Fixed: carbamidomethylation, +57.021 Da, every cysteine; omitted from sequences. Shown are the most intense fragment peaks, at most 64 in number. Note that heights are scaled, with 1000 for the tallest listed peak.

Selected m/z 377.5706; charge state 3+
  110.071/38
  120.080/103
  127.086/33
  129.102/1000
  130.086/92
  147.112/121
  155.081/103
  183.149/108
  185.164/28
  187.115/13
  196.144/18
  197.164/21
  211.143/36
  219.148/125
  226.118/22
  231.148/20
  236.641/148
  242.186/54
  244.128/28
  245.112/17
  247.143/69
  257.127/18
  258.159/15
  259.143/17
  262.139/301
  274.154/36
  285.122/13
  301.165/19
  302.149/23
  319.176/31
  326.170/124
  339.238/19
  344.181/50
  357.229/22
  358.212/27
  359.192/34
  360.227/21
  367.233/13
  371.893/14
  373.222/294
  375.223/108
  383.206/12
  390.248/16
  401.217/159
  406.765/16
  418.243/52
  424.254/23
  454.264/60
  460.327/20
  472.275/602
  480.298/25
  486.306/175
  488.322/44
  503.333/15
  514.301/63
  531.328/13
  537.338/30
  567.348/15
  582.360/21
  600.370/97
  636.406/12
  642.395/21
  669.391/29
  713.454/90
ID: [Carbamyl]-KFVIKPIDK - high, 99%
Molecular formula: C54H91N13O13; Calculated monoisotopic mass: 1129.6859 Da; Precursor mass error: +3.6 ppm; Cleavages seen: 8 of 8; Precursor neutral mass: 1129.690 Da; Residues the ladder does not order: none
Ion assignments: [(120.080, "immonium F"), (129.102, "y1-H2O"), (130.086, "y1-NH3"), (147.112, "y1"), (183.149, "internal PI-CO"), (211.143, "internal PI"), (219.148, "internal FV-CO"), (236.641, "y4 2+"), (242.186, "internal IK"), (244.128, "y2-H2O"), (245.112, "y2-NH3"), (247.143, "internal FV"), (262.139, "y2"), (301.165, "b2-H2O"), (302.149, "b2-NH3"), (319.176, "b2"), (326.170, "internal PID"), (339.238, "internal IKP"), (357.229, "y6 2+"), (360.227, "internal FVI"), (371.893, "parent-NH3 3+"), (375.223, "y3"), (390.248, "a3"), (401.217, "b3-NH3"), (406.765, "y7 2+"), (418.243, "b3"), (454.264, "y4-H2O"), (472.275, "y4"), (480.298, "y8 2+"), (488.322, "internal FVIK"), (503.333, "a4"), (514.301, "b4-NH3"), (531.328, "b4"), (582.360, "y5-H2O"), (600.370, "y5"), (642.395, "b5-NH3"), (713.454, "y6")]

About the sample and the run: Species sampled: Homo sapiens. Experimental condition: clinical group: histologically normal; time: adult; material: CD4+ T cells; extract: basic reversed-phase peptide fractionation; method: basic reversed-phase fractionation, LTQ Orbitrap Velos; fraction: 23. Proteolysis was carried out with trypsin. The data were collected using HCD fragmentation.